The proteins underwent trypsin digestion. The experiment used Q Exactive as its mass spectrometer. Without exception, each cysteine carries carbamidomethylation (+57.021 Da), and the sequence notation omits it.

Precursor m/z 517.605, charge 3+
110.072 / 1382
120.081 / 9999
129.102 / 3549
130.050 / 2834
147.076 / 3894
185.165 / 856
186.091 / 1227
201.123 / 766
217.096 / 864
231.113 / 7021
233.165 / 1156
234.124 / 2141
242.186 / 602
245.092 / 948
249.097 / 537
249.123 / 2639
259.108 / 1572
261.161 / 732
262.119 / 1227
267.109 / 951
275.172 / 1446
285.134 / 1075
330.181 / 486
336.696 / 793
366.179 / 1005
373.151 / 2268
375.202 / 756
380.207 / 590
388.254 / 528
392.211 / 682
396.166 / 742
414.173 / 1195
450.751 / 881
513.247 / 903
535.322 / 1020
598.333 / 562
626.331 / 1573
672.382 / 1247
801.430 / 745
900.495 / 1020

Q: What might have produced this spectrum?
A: EFNFLVEHFLKQ (very strong)

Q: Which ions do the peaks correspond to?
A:
- imm(F), 120.081
- y1, 147.076
- y1-NH3, 130.050
- a2, 249.123
- b3-H2O, 373.151
- FN-CO internal, 234.124
- b2-H2O, 259.108
- y2, 275.172
- imm(H), 110.072
- y5, 672.382
- FN internal, 262.119
- FL-CO internal, 233.165
- HF internal, 285.134
- y4, 535.322
- y7, 900.495
- VEH internal, 366.179
- EH internal, 267.109
- VEHF internal, 513.247
- y7++, 450.751
- y5++, 336.696
- NFL internal, 375.202
- y6, 801.430
- FL internal, 261.161
- y6-H2O++, 392.211
- LK internal, 242.186
- EH-H2O internal, 249.097
- y3, 388.254